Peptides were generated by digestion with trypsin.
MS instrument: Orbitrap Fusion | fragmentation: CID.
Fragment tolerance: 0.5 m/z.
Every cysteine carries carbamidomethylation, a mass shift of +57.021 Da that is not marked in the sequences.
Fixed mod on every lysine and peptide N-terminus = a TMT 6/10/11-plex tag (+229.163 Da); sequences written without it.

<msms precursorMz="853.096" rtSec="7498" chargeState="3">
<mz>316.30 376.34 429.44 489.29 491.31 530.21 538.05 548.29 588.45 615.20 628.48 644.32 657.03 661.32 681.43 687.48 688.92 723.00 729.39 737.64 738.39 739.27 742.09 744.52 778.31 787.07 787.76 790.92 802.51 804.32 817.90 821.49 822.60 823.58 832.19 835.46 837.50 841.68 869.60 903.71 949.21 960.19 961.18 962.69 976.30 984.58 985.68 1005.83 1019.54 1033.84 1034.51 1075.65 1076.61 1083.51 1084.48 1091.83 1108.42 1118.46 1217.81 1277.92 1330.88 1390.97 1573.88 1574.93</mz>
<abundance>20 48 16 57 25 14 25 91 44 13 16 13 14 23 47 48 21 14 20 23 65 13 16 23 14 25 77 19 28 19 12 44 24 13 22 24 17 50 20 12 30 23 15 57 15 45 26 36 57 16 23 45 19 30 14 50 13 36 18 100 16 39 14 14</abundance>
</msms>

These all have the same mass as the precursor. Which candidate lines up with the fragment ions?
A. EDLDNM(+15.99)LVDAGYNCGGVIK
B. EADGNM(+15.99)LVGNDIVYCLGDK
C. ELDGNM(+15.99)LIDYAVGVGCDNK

B (EADGNM(+15.99)LVGNDIVYCLGDK).

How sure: secure
Peak annotations: y1 at 376.34 | y2 at 491.31 | y3 at 548.29 | y4 at 661.32 | b11(2+) at 681.43 | y11(2+) at 742.09 | b13(2+) at 787.76 | y5 at 821.49 | y5 isotope at 822.60 | a6 at 835.46 | b15(2+) at 949.21 | y6 at 984.58 | y6 isotope at 985.68 | b16(2+) at 1005.83 | b8 at 1075.65 | b8 isotope at 1076.61 | y7 at 1083.51 | y7 isotope at 1084.48 | b18(2+) at 1091.83 | b13 at 1573.88 | b13 isotope at 1574.93